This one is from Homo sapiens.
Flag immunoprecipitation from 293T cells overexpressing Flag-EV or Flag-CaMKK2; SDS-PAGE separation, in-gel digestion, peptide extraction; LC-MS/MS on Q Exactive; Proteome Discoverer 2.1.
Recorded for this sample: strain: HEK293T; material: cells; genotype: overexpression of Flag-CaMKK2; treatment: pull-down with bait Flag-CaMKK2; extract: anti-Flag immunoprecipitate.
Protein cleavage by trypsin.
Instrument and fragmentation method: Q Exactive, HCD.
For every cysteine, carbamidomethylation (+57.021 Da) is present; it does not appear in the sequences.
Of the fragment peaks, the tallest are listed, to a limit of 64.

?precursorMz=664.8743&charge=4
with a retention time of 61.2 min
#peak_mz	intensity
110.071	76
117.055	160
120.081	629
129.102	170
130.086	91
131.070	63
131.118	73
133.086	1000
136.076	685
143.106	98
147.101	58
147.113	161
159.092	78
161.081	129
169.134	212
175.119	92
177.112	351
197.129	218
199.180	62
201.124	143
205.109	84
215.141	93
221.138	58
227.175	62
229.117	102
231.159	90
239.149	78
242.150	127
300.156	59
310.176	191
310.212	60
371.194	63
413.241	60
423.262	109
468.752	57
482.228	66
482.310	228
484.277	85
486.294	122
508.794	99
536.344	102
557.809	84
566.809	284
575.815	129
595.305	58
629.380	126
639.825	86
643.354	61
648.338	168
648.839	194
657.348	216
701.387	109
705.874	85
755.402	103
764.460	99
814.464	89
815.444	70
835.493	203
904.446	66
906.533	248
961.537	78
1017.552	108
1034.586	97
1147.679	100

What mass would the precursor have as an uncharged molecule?
2655.468 Da, where the mass equals 4 times (m/z − 1.00728).

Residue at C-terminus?
Lysine, written K.

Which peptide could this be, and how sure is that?
QKHDGTVGLLTYPVLQAADILLYK
Conf.: 99%

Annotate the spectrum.
  110.071 Imm-H
  120.081 b2-H2O++
  129.102 y1-H2O+
  130.086 y1-NH3+
  136.076 Imm-Y
  147.113 y1+
  169.134 int(PV-CO)
  197.129 int(PV)
  199.180 int(LL-CO)
  201.124 int(TV)
  215.141 int(LT)
  227.175 int(LL)
  229.117 int(DI)
  239.149 b2-H2O+
  242.150 int(LQ)
  300.156 int(ADI)
  310.176 y2+
  310.212 int(PVL)
  371.194 int(AADI)
  413.241 int(ADIL)
  423.262 y3+
  468.752 b9++
  508.794 y9-H2O++
  536.344 y4+
  566.809 b11-H2O++
  575.815 b11++
  648.338 b12-H2O++
  648.839 b12-NH3++
  657.348 b12++
  705.874 b13++
  755.402 b14++
  764.460 y6+
  835.493 y7+
  906.533 y8+
  1017.552 y9-NH3+
  1034.586 y9+
  1147.679 y10+